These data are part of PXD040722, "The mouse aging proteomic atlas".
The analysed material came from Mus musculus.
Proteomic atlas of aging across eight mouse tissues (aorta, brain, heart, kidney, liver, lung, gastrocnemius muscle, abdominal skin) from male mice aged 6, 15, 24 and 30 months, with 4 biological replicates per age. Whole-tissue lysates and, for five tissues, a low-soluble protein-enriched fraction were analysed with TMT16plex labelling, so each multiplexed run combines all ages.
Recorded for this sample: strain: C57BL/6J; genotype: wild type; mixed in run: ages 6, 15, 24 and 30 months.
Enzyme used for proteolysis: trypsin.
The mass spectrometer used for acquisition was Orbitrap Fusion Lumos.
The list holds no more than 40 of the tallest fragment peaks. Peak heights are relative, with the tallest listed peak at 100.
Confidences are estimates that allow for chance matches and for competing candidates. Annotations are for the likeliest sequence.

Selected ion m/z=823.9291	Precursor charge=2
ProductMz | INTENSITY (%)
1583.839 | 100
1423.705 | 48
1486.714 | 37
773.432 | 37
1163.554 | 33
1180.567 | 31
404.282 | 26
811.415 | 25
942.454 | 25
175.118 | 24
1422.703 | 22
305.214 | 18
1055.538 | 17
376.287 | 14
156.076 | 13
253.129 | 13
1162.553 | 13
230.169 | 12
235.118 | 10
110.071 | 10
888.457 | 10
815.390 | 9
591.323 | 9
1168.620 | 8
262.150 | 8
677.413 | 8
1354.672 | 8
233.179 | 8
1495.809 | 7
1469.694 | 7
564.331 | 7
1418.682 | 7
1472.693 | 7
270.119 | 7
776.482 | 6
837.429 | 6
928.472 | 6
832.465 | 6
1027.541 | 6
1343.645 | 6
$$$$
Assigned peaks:
| m/z | ion |
|---|---|
| 175.12 | y1+ +R |
| 591.32 | y5+ |
| 832.47 | y7+ +IQ |
| 815.39 | b3+ +[TMTpro]-YW[Dioxidation]E |
| 928.47 | b4+ +I |
| 1162.55 | y9-NH3+ |
| 305.21 | tag ion |
Assignment: [TMTpro]-YW[Dioxidation]EIQPATFR
Chance of being right: 0.40
Next best: other [0.60]
Measured neutral mass: 1645.844 Da